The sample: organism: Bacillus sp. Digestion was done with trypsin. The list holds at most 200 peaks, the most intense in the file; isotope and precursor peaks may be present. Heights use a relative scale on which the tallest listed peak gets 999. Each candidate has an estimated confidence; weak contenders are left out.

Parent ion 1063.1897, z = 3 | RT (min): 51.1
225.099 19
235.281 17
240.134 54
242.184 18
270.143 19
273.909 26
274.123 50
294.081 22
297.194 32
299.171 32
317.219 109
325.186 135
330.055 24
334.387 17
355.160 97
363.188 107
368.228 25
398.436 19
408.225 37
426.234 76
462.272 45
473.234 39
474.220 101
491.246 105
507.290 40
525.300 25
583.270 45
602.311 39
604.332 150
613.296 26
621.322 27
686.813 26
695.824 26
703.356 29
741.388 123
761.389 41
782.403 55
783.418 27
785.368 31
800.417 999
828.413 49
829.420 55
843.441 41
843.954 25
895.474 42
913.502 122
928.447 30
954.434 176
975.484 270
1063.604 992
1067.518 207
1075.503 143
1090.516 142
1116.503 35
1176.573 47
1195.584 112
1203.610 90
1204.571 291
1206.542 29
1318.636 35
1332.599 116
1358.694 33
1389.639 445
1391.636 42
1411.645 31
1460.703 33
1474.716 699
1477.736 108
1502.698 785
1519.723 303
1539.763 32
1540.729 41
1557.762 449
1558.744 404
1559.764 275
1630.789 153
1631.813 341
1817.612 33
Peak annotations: 225.099 is internal-SH | 240.134 is internal-PAA | 274.123 is b2 | 297.194 is internal-KPA | 299.171 is internal-QGL | 355.160 is internal-PAAD | 363.188 is y3 | 368.228 is internal-KPAA | 473.234 is y4-H2O | 474.220 is y4-NH3 | 491.246 is y4 | 583.270 is internal-PAADLD | 602.311 is y10 2+ | 604.332 is y5 | 686.813 is b12-NH3 2+ | 741.388 is y6 | 761.389 is b6 | 828.413 is y7 | 843.441 is y15 2+ | 928.447 is b8-H2O | 975.484 is y8 | 1075.503 is b9 | 1090.516 is y9 | 1203.610 is y10 | 1318.636 is y11 | 1332.599 is b11 | 1389.639 is b12 | 1460.703 is y13 | 1474.716 is a13 | 1502.698 is b13 | 1539.763 is y14-H2O | 1540.729 is y14-NH3 | 1557.762 is y14 | 1630.789 is b14
Possible sequences: {"IC[Carbamidomethyl]SMLRQGEEQGLKPAADLDFSHIQSEK": "firm"}
PTMs: carbamidomethylation on C2
Formula: C135H219N39O46S2
Matched intensity: 46%
Cleavages seen: 17 of 27
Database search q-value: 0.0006
Neutral mass: 3186.547 Da